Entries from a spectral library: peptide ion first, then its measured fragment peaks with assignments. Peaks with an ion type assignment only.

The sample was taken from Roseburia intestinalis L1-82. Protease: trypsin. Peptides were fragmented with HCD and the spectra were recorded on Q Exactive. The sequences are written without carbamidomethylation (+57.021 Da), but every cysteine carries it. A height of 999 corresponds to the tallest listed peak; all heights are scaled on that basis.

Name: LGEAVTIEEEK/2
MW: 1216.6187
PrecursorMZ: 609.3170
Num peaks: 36
86.097 999 Imm-L/I
102.055 304 Imm-E
129.102 213 y1-H2O
130.086 88 y1-NH3
143.118 180 a2
147.113 126 y1
171.113 500 b2
173.092 42 internal-EA-CO
183.076 33 internal-EA-H2O
187.071 180 internal-GE
187.144 93 internal-TI-CO
201.087 165 internal-EA
201.124 53 internal-VT
215.139 81 internal-TI
241.081 32 internal-EE-H2O
258.108 293 internal-GEA
258.145 85 y2-H2O
259.093 51 internal-EE
272.160 72 a3
276.155 137 y2
300.155 254 b3
344.181 45 internal-TIE
353.183 35 b4-H2O
357.176 54 internal-GEAV
371.192 200 b4
387.187 100 y3-H2O
405.197 75 y3
473.224 38 internal-TIEE
516.231 65 y4-H2O
534.241 206 y4
647.325 134 y5
748.372 438 y6
847.440 265 y7
918.477 186 y8
1047.518 58 y9
1104.543 254 y10
Confidence in the match: very high, 99%

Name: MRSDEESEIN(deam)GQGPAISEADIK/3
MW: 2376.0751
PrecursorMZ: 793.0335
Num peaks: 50
169.097 121 internal-PA
173.055 87 internal-N(deam)G
186.087 70 internal-GQ
189.087 24 internal-ES-CO
199.071 96 internal-ES-H2O
217.082 147 internal-ES
226.118 148 internal-GPA
260.196 277 y2
271.122 50 b2-NH3
282.181 61 internal-PAI
286.139 24 internal-IN(deam)G
288.149 51 b2
301.114 103 internal-N(deam)GQ
339.203 28 internal-GPAI
358.135 66 internal-N(deam)GQG
375.224 54 y3
403.145 112 internal-SEAD
446.261 106 y4
472.259 162 y9++
473.681 46 b8-H2O++
482.689 27 b8++
490.208 114 b4
555.792 46 y11-H2O++
575.302 68 y5
619.250 85 b5
662.335 613 y6
707.362 44 y14++
720.296 46 a6
748.292 238 b6
775.419 260 y7
807.328 24 a7
817.313 94 b7-H2O
835.322 133 b7
846.457 127 y8
936.372 225 a8
943.510 374 y9
946.356 74 b8-H2O
964.367 999 b8
1000.531 476 y10
1049.456 104 a9
1077.450 383 b9
1111.562 76 y11-NH3
1185.609 70 y12
1192.478 140 b10
1249.501 187 b11
1283.613 55 y13-NH3
1300.637 228 y13
1377.561 135 b12
1406.592 28 a13
1434.581 83 b13
Confidence in the match: very high, 99%